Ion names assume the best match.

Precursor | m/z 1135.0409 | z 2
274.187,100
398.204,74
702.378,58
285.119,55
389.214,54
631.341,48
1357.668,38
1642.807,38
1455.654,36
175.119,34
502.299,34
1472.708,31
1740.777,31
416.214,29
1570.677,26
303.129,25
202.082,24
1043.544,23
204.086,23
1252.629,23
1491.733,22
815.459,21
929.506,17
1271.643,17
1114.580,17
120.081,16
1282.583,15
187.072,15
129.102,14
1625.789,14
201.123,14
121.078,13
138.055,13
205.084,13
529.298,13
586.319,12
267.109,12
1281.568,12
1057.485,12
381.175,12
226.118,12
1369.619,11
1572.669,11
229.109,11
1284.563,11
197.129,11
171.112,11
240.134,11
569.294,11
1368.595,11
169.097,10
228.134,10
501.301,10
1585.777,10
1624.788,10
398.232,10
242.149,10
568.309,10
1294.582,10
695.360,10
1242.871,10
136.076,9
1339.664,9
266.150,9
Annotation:
- y1 +R, 175.119
- y2 +V, 274.187
- y3 +D, 389.214
- y4 +L, 502.299
- y5 +E, 631.341
- y6 +A, 702.378
- y7 +L, 815.459
- y8 +N, 929.506
- y9 +N, 1043.544
- y10 +A, 1114.580
- y13 +SSS[Phospho], 1455.654
- y14 +D, 1570.677
- y16 +GL, 1740.777
- b2 +NS, 202.082
- b3 +T, 303.129
- b4 +L, 416.214
- b5 +L, 529.298
- b6 +G, 586.319
- y13-H3PO4, 1357.668
- y14-H3PO4, 1472.708
- y15-H3PO4, 1585.777
- y16-H3PO4, 1642.807
- b3-H2O, 285.119
- b4-H2O, 398.204
- b6-H2O, 568.309
- b6-NH3, 569.294
- a5, 501.301
- internal LG, 171.112
- internal NL, 228.134
Suggested sequence: NSTLLGLDSSS[Phospho]ANNLAELDVR
How sure: probable, 90%
Alternatives: NSTLLGLDSS[Phospho]SANNLAELDVR, outside chance, 10%
Elemental formula: C90H154N27O39P
Calculated monoisotopic mass: 2268.0635 Da
Mass error: +1.7 ppm
Organism: Arabidopsis thaliana

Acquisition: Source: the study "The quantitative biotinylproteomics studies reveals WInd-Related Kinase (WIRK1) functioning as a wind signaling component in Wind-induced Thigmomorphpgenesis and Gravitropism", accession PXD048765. Sample origin: Arabidopsis thaliana. Sample details: material: aerial parts; treatment: wind 4 m/s for 5 min; genotype: MKK1-TurboID transgenic. Instrument for these spectra: Orbitrap Fusion Lumos.